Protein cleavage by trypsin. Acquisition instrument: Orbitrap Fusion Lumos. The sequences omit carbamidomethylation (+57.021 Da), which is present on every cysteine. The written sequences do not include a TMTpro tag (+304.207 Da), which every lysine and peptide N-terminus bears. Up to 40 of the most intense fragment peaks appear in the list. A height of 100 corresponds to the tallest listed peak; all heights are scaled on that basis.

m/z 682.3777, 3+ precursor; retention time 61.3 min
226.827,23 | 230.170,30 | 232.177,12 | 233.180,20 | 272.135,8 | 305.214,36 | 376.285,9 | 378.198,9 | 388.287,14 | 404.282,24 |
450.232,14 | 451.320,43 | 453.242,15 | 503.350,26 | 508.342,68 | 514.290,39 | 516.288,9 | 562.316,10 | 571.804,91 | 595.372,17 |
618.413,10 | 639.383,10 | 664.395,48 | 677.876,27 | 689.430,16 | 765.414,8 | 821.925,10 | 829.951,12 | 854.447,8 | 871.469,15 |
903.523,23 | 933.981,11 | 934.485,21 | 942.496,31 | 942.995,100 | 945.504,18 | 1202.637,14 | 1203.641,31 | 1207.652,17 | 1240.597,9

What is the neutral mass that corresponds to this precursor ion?
Neutral mass = 3 × (m/z − 1.00728) = 2044.111 Da.

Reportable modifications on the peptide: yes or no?
Modifications to report: none.

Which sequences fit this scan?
{"VVWVDDRNQIQVNR": "99%"}

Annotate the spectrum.
571.804 (y9 2+), 514.290 (y8 2+), 305.214 (whole tag), 503.350 (b2), 404.282 (b1), 903.523 (b5), 689.430 (b3), 871.469 (y7), 1240.597 (y10-NH3), 376.285 (a1), 516.288 (y4), 272.135 (y2-NH3), 854.447 (y7-NH3)

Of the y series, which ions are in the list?
y4, y7, y8 and y9.